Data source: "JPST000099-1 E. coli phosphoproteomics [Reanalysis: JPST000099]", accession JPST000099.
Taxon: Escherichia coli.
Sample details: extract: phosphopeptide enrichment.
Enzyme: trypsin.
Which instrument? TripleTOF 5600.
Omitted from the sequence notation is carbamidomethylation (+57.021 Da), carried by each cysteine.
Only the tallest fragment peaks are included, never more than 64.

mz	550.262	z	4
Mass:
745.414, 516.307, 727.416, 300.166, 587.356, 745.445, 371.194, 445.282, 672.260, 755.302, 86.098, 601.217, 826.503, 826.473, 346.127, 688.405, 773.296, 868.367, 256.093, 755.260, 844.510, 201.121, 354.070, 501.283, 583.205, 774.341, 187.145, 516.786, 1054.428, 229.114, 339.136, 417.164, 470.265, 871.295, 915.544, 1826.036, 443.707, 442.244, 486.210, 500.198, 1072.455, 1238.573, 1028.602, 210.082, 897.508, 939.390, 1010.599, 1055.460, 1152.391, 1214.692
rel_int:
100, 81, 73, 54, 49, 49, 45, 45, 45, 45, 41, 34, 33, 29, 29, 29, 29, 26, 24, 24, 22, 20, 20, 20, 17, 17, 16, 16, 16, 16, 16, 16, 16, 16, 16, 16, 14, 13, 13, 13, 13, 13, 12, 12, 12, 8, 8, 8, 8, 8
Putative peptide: S[Phospho]GETEDATIADLAVGTAAGQIK
Estimated probability: 90%
Could also be: SGET[Phospho]EDATIADLAVGTAAGQIK (prob. 10%)
The peaks do not settle the modification site.
Mods: phosphorylation on S1 | Monoisotopic mass: 2197.0151 Da | Cleavages seen: 11 of 21 | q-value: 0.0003 | Protein match: Enolase (eno, P0A6Q1) | Location: 372-393 | Order not shown by the fragments: S1-E3, T4-T8, A10-D11, G19-K22
What each peak is for the first candidate:
86.098: imm. L/I
256.093: b3-H3PO4
346.127: internal TED
354.070: b3
371.194: internal ADLA
417.164: internal GETE
445.282: y4
516.307: y5
587.356: y6
601.217: b6-H3PO4
672.260: b7-H3PO4
688.405: y7
727.416: y8-H2O
745.414: y8
773.296: b8-H3PO4
826.473: y9-H2O
844.510: y9
871.295: b8
897.508: y10-H2O
915.544: y10
1010.599: y11-H2O
1028.602: y11
1072.455: b11-H3PO4
1152.391: b11-H2O
1214.692: y13